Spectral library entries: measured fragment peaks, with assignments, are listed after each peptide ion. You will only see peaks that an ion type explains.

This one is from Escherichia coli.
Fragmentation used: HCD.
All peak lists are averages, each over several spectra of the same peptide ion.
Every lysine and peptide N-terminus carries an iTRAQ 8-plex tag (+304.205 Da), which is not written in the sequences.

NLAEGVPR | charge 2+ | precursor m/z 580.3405
158.092 = 28 <y1-NH3+>
175.119 = 100 <y1+>
255.146 = 91 <y2-NH3+>
272.173 = 44 <y2+>
305.210 = 39 <intact tag>
419.253 = 63 <b1+>
428.264 = 51 <y4+>
628.343 = 29 <y6+>
741.427 = 22 <y7+>
789.441 = 33 <b5+>
Estimated probability: 0.99

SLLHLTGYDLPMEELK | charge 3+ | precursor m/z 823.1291
110.072 = 100 <immonium H>
136.077 = 33 <immonium Y>
259.094 = 30 <int EE>
305.211 = 29 <intact tag>
378.240 = 41 <b4++>
434.784 = 12 <b5++>
451.318 = 52 <y1+>
505.328 = 16 <b2+>
513.817 = 14 <b7++>
564.401 = 15 <y2+>
618.415 = 40 <b3+>
652.864 = 51 <b9++>
755.477 = 15 <b4+>
1050.589 = 20 <y6+>
Estimated probability: 0.99